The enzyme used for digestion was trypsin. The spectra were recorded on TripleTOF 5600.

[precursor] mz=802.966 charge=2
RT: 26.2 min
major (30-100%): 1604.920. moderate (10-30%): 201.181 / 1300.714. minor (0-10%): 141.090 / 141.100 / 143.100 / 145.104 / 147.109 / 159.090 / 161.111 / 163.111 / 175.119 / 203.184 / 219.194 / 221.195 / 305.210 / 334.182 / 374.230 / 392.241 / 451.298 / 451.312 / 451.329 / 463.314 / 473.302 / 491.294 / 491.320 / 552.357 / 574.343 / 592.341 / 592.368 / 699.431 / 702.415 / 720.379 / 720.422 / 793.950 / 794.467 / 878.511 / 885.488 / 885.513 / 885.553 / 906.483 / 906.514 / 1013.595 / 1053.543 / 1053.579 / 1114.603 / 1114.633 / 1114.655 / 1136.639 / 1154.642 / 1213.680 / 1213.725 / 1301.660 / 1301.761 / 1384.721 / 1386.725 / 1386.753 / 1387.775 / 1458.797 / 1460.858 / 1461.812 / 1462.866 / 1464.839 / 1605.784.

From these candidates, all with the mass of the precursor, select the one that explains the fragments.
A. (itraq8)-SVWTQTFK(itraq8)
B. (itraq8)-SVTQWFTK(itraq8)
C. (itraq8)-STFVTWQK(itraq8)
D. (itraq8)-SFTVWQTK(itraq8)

Candidate B, (itraq8)-SVTQWFTK(itraq8).

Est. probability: 0.99
Identified fragments: y1 451.31 | y2 552.36 | y3 699.43 | y4 885.51 | y6 1114.63 | y7 1213.68 | b1 392.24 | b2 491.32 | b3 592.37 | b4 720.42 | b5 906.51 | b6 1053.58 | b2-H2O 473.30 | b3-H2O 574.34 | b4-H2O 702.42 | a2 463.31 | a5 878.51 | parent-H2O++ 793.95 | parent-NH3++ 794.47 | parent 1604.92 | immonium W 159.09